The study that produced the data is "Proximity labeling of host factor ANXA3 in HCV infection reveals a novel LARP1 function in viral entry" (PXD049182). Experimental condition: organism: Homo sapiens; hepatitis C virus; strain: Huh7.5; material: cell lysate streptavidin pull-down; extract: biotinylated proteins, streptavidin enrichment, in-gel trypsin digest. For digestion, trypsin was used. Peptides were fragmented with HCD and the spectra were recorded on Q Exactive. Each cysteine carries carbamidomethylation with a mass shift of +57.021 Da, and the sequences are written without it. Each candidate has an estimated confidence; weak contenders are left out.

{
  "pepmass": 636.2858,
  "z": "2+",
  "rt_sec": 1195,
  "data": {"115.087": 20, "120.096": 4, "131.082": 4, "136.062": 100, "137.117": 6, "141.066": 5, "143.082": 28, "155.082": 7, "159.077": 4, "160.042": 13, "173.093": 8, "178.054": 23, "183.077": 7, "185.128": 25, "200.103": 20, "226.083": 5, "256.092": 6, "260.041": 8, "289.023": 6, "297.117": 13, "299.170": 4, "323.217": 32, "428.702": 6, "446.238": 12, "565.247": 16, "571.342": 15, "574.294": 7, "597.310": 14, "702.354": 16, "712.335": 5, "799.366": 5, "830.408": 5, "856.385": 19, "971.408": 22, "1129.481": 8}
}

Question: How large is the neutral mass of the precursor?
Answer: 1270.557 Da = 2 × (m/z − 1.00728).

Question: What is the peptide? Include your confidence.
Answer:
#1 AAGTDGSDFQHR[Label:13C(6)15N(4)] [99%]

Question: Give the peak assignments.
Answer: 143.08 b2, 185.13 y1, 971.41 y8, 115.09 a2, 200.10 b3, 856.39 y7, 565.25 y10^2, 597.31 y4, 1129.48 y10, 428.70 y7^2, 799.37 y6, 712.34 y5

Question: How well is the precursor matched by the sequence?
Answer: The theoretical m/z is 636.2856, which gives an error of +0.4 ppm.

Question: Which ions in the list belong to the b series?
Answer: b2 and b3.

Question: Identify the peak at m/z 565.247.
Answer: The peak at m/z 565.247 comes from y10^2, that is, the last 10 residues (GTDGSDFQHR), charge 2+.

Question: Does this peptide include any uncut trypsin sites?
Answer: No, none.